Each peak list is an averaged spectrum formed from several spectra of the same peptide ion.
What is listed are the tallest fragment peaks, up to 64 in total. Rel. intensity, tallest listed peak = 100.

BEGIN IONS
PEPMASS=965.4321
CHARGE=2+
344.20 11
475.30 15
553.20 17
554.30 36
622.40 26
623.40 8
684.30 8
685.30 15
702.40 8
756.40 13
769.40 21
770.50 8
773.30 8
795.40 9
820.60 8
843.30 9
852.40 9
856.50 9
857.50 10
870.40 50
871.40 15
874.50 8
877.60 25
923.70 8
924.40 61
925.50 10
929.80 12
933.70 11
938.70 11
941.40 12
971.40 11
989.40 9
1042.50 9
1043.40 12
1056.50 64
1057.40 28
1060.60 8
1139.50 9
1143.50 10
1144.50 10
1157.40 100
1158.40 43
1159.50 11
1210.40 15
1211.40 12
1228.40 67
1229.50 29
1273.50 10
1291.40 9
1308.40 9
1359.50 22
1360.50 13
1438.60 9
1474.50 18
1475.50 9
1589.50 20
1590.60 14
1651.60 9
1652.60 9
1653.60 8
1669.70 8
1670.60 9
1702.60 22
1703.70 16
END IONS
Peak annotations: 475.30: y4, 622.40: y5, 769.40: y6, 870.40: y7, 941.40: y8, 1056.50: y9, 1157.40: y10, 1228.40: y11, 1359.50: y12, 1474.50: y13, 1589.50: y14, 795.40: y14^2, 1702.60: y15, 702.40: b6, 773.30: b7, 874.50: b8, 989.40: b9, 1308.40: b12, 1669.70: b15, 924.40: y8-NH3, 1139.50: y10-H2O, 1210.40: y11-H2O, 553.20: b5-H2O, 554.30: b5-NH3, 684.30: b6-H2O, 685.30: b6-NH3, 756.40: b7-NH3, 971.40: b9-H2O, 1042.50: b10-H2O, 1043.40: b10-NH3, 1143.50: b11-H2O, 1291.40: b12-NH3, 1438.60: b13-NH3, 1651.60: b15-H2O, 623.40: y5 iso1, 770.50: y6 iso1, 871.40: y7 iso1, 925.50: y8-NH3 iso1, 1057.40: y9 iso1, 1158.40: y10 iso1, 1211.40: y11-H2O iso1, 1229.50: y11 iso1, 1360.50: y12 iso1, 1475.50: y13 iso1, 1590.60: y14 iso1, 1670.60: b15 iso1, 1703.70: y15 iso1
Best match: QVIDDMATDATM(ox)FDVNK
Reliability: 0.99
Modifications: oxidation on M12
Calculated mass: 1928.8496 Da
Order not fixed by the main ion series: Q1-V2, D14-V15, N16-K17

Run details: Taxonomy: Escherichia coli. Dissociation method: CID. Fragment tolerance: 0.5 m/z.